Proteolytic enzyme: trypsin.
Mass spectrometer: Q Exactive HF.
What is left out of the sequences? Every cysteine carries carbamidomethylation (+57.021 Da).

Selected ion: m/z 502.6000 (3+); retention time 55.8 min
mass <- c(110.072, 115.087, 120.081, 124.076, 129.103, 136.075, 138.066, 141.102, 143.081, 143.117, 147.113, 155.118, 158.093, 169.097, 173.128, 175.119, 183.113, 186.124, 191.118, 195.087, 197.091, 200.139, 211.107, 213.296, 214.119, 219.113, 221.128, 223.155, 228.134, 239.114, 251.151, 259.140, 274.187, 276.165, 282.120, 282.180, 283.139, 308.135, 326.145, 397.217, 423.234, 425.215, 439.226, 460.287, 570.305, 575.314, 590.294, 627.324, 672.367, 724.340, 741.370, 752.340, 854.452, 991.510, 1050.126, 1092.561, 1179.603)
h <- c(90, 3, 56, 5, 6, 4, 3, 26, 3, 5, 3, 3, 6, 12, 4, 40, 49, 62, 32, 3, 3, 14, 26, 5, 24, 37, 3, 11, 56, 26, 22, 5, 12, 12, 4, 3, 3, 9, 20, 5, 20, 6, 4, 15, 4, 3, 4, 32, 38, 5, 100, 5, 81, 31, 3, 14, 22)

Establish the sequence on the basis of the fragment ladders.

A neutral mass of 1504.778 Da follows from the precursor at m/z 502.6000 with charge 3+.

For the y series, read from the C-terminus and start from water plus a proton (19.018):
y1 175.119: +156.101 = R
y2 276.165: +101.046 = T
y3 423.234: +147.069 = F
y4 570.305: +147.071 = F
y5 627.324: +57.019 = G
y6 741.370: +114.046 = N
y7 854.452: +113.082 = L/I
y8 991.510: +137.058 = H
y9 1092.561: +101.051 = T
y10 1179.603: +87.042 = S
Last y ion to whole peptide (MH+): 326.18 = a gap that this step does not resolve

These steps get as far as [326.18]STHLNGFFTR, leaving the gaps open. Mass does not tell L from I, so L stands for either.

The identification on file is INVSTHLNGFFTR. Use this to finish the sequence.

326.18 = INV (calculated 326.195)
Peptide mass: 1504.779 Da (calculated).

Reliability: firm
Peak labels: y6 741.370, immonium H 110.072, y7 854.452, int(NV-CO) 186.124, b2 228.134, immonium F 120.081, y1 175.119, y5 627.324, y8 991.510, b2-NH3 211.107, int(TH) 239.114, int(NV) 214.119, y10 1179.603, int(HL) 251.151, int(STH) 326.145, y3 423.234, y9 1092.561, a2 200.139, y2 276.165, int(HL-CO) 223.155, int(STH-H2O) 308.135, y1-NH3 158.093, int(VSTH) 425.215, y2-NH3 259.140, y6-NH3 724.340, y4 570.305, y10++ 590.294